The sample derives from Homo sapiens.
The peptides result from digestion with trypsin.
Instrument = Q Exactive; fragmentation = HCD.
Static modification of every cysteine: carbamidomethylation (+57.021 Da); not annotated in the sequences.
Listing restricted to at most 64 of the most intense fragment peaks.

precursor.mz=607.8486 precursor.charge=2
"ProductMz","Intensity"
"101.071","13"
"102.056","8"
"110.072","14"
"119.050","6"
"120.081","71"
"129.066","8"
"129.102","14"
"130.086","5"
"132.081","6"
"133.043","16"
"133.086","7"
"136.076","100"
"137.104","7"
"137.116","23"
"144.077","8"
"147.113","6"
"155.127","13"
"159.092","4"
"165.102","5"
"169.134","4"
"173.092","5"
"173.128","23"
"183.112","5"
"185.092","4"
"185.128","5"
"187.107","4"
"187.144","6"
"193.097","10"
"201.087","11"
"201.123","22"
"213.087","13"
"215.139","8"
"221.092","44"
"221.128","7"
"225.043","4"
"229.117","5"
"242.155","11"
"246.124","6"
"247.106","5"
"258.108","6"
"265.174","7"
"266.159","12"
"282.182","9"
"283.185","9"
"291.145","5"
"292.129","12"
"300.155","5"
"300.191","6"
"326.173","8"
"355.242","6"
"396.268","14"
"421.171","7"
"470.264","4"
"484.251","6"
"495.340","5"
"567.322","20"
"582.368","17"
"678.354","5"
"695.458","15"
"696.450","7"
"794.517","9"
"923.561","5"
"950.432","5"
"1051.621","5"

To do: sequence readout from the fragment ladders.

The precursor at m/z 607.8486 with charge 2+ has a neutral mass of 1213.683 Da.

y series (read from the C-terminus; start 19.018, water plus a proton):
y1 155.127: +136.109 = K(+8.01)
y2 283.185: +128.058 = Q
y3 396.268: +113.083 = L/I
y4 495.340: +99.072 = V
y5 582.368: +87.028 = S
y6 695.458: +113.090 = L/I
y7 794.517: +99.059 = V
y8 923.561: +129.044 = E
y? 1051.621: +128.060 = a gap that could be Q, or A + G
From the last y ion to the whole peptide (MH+): 163.07 = Y

We read the b series from the N-terminus, starting from a proton (1.007):
b2 221.092: +220.085 = a gap that could be G + Y
b3 292.129: +71.037 = A
b4 421.171: +129.042 = E

The complement of y 1051.621 lies 57.02 from b 221.092: G

Sequence matched: YGAEVISVLQK(+8.01) (theoretical mass 1213.680 Da). The masses do not tell L from I, so that choice is not read from the ladders.

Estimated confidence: 99%
Ions assigned: [(136.076, "immonium Y"), (221.092, "b2"), (137.116, "y1-H2O"), (582.368, "y5"), (695.458, "y6"), (396.268, "y3"), (101.071, "immonium Q"), (155.127, "y1"), (292.129, "b3"), (266.159, "y2-NH3"), (193.097, "a2"), (283.185, "y2"), (282.182, "int. VIS-H2O"), (794.517, "y7"), (102.056, "immonium E"), (265.174, "y2-H2O"), (421.171, "b4"), (258.108, "int. GAE"), (300.191, "int. VIS"), (1051.621, "y10"), (923.561, "y8"), (495.340, "y4"), (300.155, "int. AEV")]